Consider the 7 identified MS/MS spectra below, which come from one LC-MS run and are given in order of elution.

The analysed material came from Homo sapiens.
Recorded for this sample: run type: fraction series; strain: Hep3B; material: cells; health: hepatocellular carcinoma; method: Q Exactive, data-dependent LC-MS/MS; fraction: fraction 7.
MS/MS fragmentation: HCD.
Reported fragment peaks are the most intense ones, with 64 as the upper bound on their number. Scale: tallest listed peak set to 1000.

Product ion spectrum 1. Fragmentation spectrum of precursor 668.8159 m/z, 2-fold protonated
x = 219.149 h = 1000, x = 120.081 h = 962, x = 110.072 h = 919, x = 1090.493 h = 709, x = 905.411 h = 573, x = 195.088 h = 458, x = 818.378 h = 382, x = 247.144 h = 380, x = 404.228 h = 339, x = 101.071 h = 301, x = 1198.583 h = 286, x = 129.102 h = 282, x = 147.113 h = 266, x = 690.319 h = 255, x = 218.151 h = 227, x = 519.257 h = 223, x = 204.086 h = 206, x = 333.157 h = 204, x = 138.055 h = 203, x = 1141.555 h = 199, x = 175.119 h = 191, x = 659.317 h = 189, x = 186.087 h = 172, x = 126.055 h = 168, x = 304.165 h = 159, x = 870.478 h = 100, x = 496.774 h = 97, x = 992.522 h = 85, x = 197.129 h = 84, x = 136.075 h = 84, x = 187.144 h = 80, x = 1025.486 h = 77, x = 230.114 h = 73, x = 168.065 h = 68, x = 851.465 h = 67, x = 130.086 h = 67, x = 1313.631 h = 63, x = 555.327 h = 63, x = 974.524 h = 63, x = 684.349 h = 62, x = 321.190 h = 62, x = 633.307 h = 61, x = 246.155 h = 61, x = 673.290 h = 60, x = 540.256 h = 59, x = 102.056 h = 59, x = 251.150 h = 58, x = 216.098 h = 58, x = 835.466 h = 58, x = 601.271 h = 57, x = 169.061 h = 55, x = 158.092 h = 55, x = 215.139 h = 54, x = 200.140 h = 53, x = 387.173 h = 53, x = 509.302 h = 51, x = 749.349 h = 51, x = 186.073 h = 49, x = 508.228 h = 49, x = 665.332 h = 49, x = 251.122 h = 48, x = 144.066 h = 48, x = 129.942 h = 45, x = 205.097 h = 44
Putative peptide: VFGQSGAGNN(deam)WAK (confidence 95%)
Modified residues: deamidation on N10 | Matched intensity: 59%
Peak identities:
mz,ion
219.149,a2
120.081,imm. F
1090.493,y11
905.411,y9
818.378,b9
247.144,b2
404.228,y3
101.071,imm. Q
129.102,y1-H2O
147.113,y1
690.319,y6
218.151,y2
519.257,b5
333.157,internal FGQ
186.087,internal GQ
304.165,b3
130.086,y1-NH3
633.307,y5
673.290,y6-NH3
216.098,internal QS
158.092,internal GQ-CO
200.140,y2-H2O
508.228,y10-H2O^2+
205.097,internal FG

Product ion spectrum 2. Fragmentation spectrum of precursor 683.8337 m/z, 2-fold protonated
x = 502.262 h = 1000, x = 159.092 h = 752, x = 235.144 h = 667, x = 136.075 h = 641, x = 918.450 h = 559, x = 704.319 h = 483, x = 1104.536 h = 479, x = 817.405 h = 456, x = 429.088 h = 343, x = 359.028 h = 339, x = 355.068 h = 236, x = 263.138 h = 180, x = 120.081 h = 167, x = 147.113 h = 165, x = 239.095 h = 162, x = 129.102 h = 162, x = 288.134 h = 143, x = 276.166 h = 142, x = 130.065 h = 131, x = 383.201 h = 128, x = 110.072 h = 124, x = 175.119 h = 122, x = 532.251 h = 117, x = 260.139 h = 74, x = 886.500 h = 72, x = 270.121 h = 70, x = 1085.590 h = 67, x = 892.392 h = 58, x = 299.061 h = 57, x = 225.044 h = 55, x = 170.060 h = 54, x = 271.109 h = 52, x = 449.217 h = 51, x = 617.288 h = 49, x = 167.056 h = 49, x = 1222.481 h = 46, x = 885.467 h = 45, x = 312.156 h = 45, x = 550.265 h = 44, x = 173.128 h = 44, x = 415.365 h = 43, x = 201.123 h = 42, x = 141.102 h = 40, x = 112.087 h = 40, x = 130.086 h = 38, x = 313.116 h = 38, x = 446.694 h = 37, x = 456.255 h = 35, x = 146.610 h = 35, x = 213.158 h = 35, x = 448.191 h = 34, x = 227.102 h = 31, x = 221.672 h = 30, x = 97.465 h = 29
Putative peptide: YVWTLSDPETR (confidence 99%)
Modified residues: none | Matched intensity: 68% | From protein: WD repeat-containing protein 1 (WDR1, O75083) | Position in protein: 557-567
Peak identities:
mz,ion
502.262,y4
159.092,imm. W
235.144,a2
136.075,imm. Y
918.450,y8
704.319,y6
1104.536,y9
817.405,y7
263.138,b2
288.134,internal WT
276.166,y2
175.119,y1
532.251,b4-H2O
260.139,internal WT-CO
270.121,internal WT-H2O
449.217,b3
617.288,y5
550.265,b4
173.128,internal LS-CO
201.123,internal LS
112.087,imm. R-NH3
227.102,internal PE

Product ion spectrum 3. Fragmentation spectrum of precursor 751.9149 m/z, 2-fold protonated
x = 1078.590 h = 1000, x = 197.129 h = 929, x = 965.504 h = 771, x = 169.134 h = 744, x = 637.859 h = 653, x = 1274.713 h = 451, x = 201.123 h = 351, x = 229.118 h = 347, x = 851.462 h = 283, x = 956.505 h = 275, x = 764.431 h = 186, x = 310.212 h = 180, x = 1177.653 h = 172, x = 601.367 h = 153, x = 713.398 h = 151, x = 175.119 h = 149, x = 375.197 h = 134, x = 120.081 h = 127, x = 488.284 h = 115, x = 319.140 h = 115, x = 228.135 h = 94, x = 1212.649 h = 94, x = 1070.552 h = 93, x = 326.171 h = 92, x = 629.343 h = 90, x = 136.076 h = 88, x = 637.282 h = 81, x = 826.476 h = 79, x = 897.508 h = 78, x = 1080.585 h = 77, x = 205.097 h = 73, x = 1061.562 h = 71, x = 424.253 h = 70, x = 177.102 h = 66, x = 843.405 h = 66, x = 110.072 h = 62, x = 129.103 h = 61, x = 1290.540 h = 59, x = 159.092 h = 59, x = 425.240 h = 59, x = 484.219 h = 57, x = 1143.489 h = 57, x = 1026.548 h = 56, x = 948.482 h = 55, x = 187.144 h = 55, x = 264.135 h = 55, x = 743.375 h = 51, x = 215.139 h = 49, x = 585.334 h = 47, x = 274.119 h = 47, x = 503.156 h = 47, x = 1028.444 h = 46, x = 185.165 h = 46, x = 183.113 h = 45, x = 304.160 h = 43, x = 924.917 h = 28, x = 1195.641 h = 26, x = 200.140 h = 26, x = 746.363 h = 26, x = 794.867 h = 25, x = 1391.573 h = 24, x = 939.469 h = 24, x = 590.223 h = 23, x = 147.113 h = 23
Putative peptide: VEPVINSYLLAER (confidence 99%)
Modified residues: none | Matched intensity: 75% | From protein: Protein-glutamine gamma-glutamyltransferase 2 (TGM2, P21980) | Position in protein: 568-580
Peak identities:
mz,ion
1078.590,y9
197.129,internal PV
965.504,y8
169.134,internal PV-CO
637.859,y11^2+
1274.713,y11
201.123,a2
229.118,b2
851.462,y7
764.431,y6
310.212,internal PVI
1177.653,y10
601.367,y5
175.119,y1
375.197,y3
488.284,y4
228.135,internal IN
326.171,b3
629.343,y11-NH3^2+
136.076,imm. Y
1061.562,y9-NH3
424.253,internal PVIN
425.240,b4
948.482,y8-NH3
304.160,y2
200.140,internal IN-CO

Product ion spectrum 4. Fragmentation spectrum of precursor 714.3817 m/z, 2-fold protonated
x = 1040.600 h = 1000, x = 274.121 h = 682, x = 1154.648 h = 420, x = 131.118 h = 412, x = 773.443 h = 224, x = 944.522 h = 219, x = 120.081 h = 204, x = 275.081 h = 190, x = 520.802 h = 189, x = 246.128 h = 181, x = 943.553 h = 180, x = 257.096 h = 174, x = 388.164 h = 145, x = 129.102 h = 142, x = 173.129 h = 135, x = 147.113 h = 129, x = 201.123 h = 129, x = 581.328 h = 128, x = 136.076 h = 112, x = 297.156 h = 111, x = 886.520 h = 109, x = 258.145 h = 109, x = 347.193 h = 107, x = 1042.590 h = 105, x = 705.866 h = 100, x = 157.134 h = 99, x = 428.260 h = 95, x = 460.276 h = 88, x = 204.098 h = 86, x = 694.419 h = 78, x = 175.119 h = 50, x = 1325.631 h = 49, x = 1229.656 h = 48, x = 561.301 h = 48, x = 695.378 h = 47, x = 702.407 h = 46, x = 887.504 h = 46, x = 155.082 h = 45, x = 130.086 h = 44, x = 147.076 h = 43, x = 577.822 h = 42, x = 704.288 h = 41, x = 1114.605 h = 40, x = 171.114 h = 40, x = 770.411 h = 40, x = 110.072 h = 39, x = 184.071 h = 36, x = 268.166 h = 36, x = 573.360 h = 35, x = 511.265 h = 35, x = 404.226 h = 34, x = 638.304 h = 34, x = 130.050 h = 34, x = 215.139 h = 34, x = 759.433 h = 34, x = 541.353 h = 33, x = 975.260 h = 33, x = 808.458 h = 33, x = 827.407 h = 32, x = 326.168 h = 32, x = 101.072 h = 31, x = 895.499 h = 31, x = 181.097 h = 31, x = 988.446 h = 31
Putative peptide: LC(cam)NPGLAELIAEK (confidence 99%)
Modified residues: carbamidomethylation on C2 | Matched intensity: 60% | From protein: Glycogen phosphorylase, liver form (PYGL, P06737) | Position in protein: 495-507
Peak identities:
mz,ion
1040.600,y10
274.121,b2
1154.648,y11
773.443,y7
275.081,internal C(cam)N
520.802,y10^2+
246.128,a2
943.553,y9
388.164,b3
129.102,y1-H2O
147.113,y1
581.328,internal PGLAEL
886.520,y8
258.145,y2-H2O
347.193,y3
705.866,precursor-NH3^2+
460.276,y4
702.407,y6
155.082,internal PG
130.086,y1-NH3
577.822,y11^2+
171.114,internal GL
268.166,internal PGL
573.360,y5
638.304,b6-NH3

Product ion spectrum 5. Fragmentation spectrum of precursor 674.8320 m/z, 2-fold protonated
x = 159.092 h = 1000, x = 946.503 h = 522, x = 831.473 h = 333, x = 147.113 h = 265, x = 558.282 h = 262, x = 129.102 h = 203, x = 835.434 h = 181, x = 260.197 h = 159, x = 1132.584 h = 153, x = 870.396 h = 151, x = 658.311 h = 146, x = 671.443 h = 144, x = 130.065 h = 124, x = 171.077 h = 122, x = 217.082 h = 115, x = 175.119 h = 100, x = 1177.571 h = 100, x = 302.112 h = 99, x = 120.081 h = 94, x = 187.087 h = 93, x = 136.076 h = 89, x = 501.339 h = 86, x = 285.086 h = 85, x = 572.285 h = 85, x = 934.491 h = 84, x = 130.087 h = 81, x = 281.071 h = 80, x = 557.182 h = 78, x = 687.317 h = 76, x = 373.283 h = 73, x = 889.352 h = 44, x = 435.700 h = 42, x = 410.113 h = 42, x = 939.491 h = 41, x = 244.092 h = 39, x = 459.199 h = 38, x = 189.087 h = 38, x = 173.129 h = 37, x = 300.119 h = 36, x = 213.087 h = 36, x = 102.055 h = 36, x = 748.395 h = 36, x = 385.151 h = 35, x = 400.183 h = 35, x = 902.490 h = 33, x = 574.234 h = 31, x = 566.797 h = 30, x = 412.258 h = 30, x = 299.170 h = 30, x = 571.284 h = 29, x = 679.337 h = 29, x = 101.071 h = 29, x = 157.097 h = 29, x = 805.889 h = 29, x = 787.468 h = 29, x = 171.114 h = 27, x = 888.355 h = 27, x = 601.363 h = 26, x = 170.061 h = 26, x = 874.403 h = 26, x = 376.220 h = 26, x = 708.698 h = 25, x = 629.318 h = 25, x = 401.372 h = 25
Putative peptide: N(deam)TWDC(cam)GLQILK (confidence 99%)
Modified residues: deamidation on N1 and carbamidomethylation on C5 | Matched intensity: 60% | From protein: Tricarboxylate transport protein, mitochondrial (SLC25A1, P53007) | Position in protein: 258-268
Peak identities:
mz,ion
159.092,imm. W
946.503,y8
831.473,y7
147.113,y1
558.282,y9-NH3^2+
129.102,y1-H2O
260.197,y2
1132.584,y9
671.443,y6
217.082,b2
302.112,internal WD
501.339,y4
130.087,y1-NH3
373.283,y3
459.199,internal C(cam)GLQ
189.087,a2
385.151,b3-H2O
566.797,y9^2+
412.258,internal GLQI
299.170,internal GLQ
101.071,imm. Q
171.114,internal GL

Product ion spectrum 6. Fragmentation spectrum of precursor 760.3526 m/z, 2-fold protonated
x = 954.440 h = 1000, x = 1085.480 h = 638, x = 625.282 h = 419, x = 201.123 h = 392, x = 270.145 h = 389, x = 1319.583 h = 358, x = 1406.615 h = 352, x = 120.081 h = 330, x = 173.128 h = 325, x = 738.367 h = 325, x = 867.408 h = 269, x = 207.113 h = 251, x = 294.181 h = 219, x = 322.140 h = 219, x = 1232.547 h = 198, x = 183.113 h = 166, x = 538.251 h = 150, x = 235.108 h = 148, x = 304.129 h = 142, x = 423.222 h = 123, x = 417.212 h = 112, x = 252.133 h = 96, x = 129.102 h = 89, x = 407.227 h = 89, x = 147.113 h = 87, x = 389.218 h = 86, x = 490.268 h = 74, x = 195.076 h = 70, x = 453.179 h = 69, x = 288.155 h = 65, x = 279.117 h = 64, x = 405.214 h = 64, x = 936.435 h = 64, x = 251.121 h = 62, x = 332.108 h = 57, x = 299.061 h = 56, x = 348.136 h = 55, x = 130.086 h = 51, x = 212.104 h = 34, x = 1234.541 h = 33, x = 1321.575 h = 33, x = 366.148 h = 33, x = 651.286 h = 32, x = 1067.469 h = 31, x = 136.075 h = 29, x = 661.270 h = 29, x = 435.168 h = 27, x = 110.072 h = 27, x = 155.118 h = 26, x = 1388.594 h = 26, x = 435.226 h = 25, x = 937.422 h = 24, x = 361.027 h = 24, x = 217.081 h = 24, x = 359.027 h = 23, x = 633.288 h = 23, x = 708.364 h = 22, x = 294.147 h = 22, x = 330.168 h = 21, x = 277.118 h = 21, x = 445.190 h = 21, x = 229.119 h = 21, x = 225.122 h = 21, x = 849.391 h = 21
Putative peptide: ISSFMSEISDEFK (confidence 99%)
Modified residues: none | Matched intensity: 91% | From protein: Coatomer subunit gamma-1 (COPG1, Q9Y678) | Position in protein: 364-376
Peak identities:
mz,ion
954.440,y8
1085.480,y9
625.282,y5
201.123,b2
270.145,b3-H2O
1319.583,y11
1406.615,y12
120.081,imm. F
173.128,a2
738.367,y6
867.408,y7
207.113,internal SF-CO
294.181,y2
322.140,internal SSF
1232.547,y10
183.113,b2-H2O
538.251,y4
235.108,internal SF
304.129,internal SSF-H2O
423.222,y3
417.212,b4-H2O
129.102,y1-H2O
407.227,a4
147.113,y1
453.179,internal SSFM
288.155,b3
279.117,internal FM
405.214,y3-H2O
936.435,y8-H2O
251.121,internal FM-CO
332.108,internal SDE
348.136,internal SFM-H2O
130.086,y1-NH3
366.148,internal SFM
651.286,y11-H2O^2+
1067.469,y9-H2O
1388.594,y12-H2O
435.226,b4
937.422,y8-NH3
217.081,internal SE
330.168,internal SEI
277.118,internal EF
445.190,internal EISD
849.391,y7-H2O

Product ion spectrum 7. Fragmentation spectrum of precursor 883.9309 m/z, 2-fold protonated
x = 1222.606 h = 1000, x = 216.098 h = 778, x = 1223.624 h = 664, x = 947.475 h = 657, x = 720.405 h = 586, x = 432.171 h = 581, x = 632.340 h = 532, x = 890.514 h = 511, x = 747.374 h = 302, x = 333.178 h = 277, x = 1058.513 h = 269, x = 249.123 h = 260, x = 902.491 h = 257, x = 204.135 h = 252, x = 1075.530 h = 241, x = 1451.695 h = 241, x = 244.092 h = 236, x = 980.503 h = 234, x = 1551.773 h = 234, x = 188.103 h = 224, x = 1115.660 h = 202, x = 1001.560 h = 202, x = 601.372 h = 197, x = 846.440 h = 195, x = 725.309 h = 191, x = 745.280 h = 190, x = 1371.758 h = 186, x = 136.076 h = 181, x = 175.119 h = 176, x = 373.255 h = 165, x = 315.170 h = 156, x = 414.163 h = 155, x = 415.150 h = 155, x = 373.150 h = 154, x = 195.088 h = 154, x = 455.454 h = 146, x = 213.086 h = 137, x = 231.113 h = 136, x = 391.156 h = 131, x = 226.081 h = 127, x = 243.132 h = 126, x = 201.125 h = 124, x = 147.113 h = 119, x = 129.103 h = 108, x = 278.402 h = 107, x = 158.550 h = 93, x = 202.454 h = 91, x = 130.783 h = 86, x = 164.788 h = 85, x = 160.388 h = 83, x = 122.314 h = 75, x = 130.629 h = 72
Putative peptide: NTTDIFQTVDLWEGK (confidence 99%)
Modified residues: none | Matched intensity: 51% | From protein: Transgelin-2 (TAGLN2, P37802) | Position in protein: 106-120
Peak identities:
mz,ion
1222.606,y10
216.098,b2
947.475,y8
432.171,b4
632.340,y5
747.374,y6
333.178,y3
1058.513,y9-NH3
204.135,y2
1075.530,y9
1551.773,y13
188.103,a2
846.440,y7
315.170,y3-H2O
414.163,b4-H2O
415.150,b4-NH3
373.150,internal WEG
201.125,internal TV
147.113,y1
129.103,y1-H2O